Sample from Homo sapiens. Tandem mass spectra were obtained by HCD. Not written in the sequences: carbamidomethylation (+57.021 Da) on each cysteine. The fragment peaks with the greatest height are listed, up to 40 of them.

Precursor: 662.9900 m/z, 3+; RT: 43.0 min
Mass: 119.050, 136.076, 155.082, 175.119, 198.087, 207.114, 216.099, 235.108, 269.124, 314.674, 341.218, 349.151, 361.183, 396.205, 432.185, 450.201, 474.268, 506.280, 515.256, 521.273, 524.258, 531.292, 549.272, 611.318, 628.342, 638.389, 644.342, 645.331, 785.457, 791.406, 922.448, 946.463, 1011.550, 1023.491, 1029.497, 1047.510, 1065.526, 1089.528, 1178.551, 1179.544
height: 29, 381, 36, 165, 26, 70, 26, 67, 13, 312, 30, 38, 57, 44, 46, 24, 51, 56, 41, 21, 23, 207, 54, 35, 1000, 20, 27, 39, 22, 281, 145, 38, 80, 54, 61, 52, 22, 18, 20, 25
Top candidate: YANTVLSGGTTMYPGIADR
Posterior probability: 99%
PTMs: none | Monoisotopic mass: 1985.9517 Da | Precursor error: -1.8 ppm | Backbone bonds with an ion: 12 of 18 | Precursor neutral mass: 1985.948 Da
Fragment matches: immonium Y = 136.076, PG internal = 155.082, y_1 = 175.119, NT-H2O internal = 198.087, a_2 = 207.114, NT internal = 216.099, b_2 = 235.108, y_6(2+) = 314.674, b_3 = 349.151, y_3 = 361.183, y_7(2+) = 396.205, b_4-H2O = 432.185, b_4 = 450.201, y_4 = 474.268, a_5 = 521.273, y_5 = 531.292, b_5 = 549.272, y_6-NH3 = 611.318, y_6 = 628.342, b_6-H2O = 644.342, b_6-NH3 = 645.331, y_7 = 791.406, y_8 = 922.448, b_10-H2O = 946.463, y_9 = 1023.491, b_11-H2O = 1047.510, b_11 = 1065.526, b_12-H2O = 1178.551, b_12-NH3 = 1179.544